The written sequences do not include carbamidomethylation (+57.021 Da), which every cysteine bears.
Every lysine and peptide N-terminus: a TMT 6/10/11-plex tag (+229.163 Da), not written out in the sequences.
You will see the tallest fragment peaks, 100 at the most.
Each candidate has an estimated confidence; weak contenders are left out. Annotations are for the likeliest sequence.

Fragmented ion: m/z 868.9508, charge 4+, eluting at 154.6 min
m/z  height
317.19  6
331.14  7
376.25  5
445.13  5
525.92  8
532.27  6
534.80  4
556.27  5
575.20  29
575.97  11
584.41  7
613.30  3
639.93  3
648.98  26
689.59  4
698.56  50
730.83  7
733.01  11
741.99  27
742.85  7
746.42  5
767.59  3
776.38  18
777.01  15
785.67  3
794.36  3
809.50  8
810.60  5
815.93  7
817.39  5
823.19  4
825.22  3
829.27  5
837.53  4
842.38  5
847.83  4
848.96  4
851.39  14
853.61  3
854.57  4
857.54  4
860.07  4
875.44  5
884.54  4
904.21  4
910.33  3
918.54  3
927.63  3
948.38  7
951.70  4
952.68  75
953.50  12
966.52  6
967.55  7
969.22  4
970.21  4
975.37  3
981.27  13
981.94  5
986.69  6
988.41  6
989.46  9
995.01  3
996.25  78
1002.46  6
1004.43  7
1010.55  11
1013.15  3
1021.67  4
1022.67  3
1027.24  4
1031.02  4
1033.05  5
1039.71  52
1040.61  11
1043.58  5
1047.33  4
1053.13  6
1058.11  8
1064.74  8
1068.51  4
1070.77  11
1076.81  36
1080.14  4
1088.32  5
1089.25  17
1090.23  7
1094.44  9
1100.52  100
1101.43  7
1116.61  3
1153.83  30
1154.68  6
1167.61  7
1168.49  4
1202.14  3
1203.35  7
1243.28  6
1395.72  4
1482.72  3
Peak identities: 317.19 y3, 445.13 y4, 532.27 y5, 746.42 y7, 875.44 y8, 988.41 y9, 853.61 y16(2+), 952.68 y18(2+), 996.25 y19(2+), 1039.71 y20(2+), 1089.25 y21(2+), 1153.83 y22(2+), 331.14 b1, 556.27 b3, 809.50 b6, 967.55 b8, 1068.51 b9, 1167.61 b10, 648.98 b11(2+), 1395.72 b12, 698.56 b12(2+), 1482.72 b13, 741.99 b13(2+), 1076.81 b20-18(2+) or b30(3+), 810.60 b6 isotope, 1168.49 b10 isotope
Candidates: {"TPQGPVSATVEVSSPTGFAQSQVLEDVSQAAR": "very strong"}
Chemical formula: C146[13C]4H243N40[15N]O53; Error: +1.6 ppm; Share of listed intensity explained: 46%; Bonds covered: 17 of 31; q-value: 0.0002; Protein: Synemin (SYNM, O15061); Location: 1094-1125; Measured neutral mass: 3471.774 Da; Order not fixed by the main ion series: P2-Q3, G4-V6, S7-A8, P15-T16, G17-V23, D26-V27, A30-R32

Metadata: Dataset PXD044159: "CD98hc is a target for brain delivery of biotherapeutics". The biological material was derived from Homo sapiens. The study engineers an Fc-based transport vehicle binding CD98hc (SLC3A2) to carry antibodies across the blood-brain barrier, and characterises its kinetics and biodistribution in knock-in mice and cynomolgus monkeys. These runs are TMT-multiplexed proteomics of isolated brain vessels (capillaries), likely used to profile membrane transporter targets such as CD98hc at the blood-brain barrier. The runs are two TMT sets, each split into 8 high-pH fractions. Cleaved with trypsin. Spectra from Orbitrap Fusion, fragmentation method CID. Fragments were measured at unit resolution, so match them within 0.5 m/z.